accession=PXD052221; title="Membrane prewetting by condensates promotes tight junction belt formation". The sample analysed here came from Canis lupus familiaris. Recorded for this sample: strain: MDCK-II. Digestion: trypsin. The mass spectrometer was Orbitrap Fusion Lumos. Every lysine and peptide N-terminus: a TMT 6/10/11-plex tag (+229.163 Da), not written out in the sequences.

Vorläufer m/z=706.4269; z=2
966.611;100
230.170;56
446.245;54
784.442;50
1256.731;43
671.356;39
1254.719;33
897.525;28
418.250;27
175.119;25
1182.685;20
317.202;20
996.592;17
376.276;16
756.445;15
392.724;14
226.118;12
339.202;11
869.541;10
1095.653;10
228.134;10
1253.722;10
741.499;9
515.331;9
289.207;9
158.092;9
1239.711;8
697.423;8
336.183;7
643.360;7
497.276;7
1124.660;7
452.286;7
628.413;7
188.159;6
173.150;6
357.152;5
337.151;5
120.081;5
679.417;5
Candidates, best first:
#1 SEPQLIVQLR 99%
Calculated mass: 1410.8398 Da
Share of listed intensity explained: 74%
Backbone bonds with an ion: 8 of 9
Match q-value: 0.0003
Measured neutral mass: 1410.839 Da
Residues whose order the peaks leave open: P3-Q4
Assigned peaks:
966.611;100 = y8
230.170;56 = tag ion
446.245;54 = b2
784.442;50 = b5
1256.731;43 = ?
671.356;39 = b4
1254.719;33 = ?
897.525;28 = b6
418.250;27 = a2
175.119;25 = y1
1182.685;20 = ?
317.202;20 = b1
996.592;17 = b7
376.276;16 = ?
756.445;15 = a5
392.724;14 = ?
226.118;12 = int PQ
339.202;11 = int PQL
869.541;10 = ?
1095.653;10 = y9
228.134;10 = int VQ
1253.722;10 = ?
741.499;9 = y6
515.331;9 = y4
289.207;9 = a1
158.092;9 = y1-NH3
1239.711;8 = ?
697.423;8 = parent-H2O^2+
336.183;7 = ?
643.360;7 = a4
497.276;7 = ?
1124.660;7 = b8
452.286;7 = int PQLI
628.413;7 = y5
188.159;6 = ?
173.150;6 = ?
357.152;5 = ?
337.151;5 = ?
120.081;5 = ?
679.417;5 = int PQLIVQ